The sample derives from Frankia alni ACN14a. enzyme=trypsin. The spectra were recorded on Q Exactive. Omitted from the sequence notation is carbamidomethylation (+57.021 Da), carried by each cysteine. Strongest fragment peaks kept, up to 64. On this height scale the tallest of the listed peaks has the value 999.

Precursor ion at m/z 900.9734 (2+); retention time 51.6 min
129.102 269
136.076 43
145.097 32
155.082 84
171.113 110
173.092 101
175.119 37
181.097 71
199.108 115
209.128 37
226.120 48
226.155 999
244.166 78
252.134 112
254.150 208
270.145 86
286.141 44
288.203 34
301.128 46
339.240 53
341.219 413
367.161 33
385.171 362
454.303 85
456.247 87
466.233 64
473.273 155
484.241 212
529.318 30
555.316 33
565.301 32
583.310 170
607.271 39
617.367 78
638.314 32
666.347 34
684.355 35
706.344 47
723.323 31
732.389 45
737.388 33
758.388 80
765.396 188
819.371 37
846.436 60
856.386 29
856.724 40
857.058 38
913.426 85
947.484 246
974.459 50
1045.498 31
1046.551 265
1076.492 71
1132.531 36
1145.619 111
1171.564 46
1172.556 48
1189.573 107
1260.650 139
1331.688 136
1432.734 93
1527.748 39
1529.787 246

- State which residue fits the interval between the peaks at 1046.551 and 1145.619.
  They sit 99.068 apart, and that matches valine (V) (residue mass 99.068).

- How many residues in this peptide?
  Number of residues: 17.

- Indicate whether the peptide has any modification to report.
  No modifications to list.

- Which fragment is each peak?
  226.155 y2-18, 341.219 y3, 385.171 internal PTAD, 1046.551 y9, 1529.787 y14, 947.484 y8, 484.241 internal PTADV, 254.150 b3-18, 765.396 y14^2, 583.310 internal PTADVV, 1260.650 y11, 1331.688 y12, 252.134 internal PTA-18, 1145.619 y10, 173.092 b2, 1432.734 y13, 270.145 internal PTA, 454.303 y4, 155.082 b2-18, 244.166 y2, 617.367 y5, 846.436 y7, 339.240 internal LPK, 732.389 y6, 286.141 internal ADV, 136.076 immonium Y, 666.347 y12^2, 737.388 b8-18, 638.314 b7-18, 145.097 a2

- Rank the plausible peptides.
  ATVPTADVVTNDYLPKP (confidence 0.99)

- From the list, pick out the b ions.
  b2.

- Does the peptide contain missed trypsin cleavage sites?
  None present.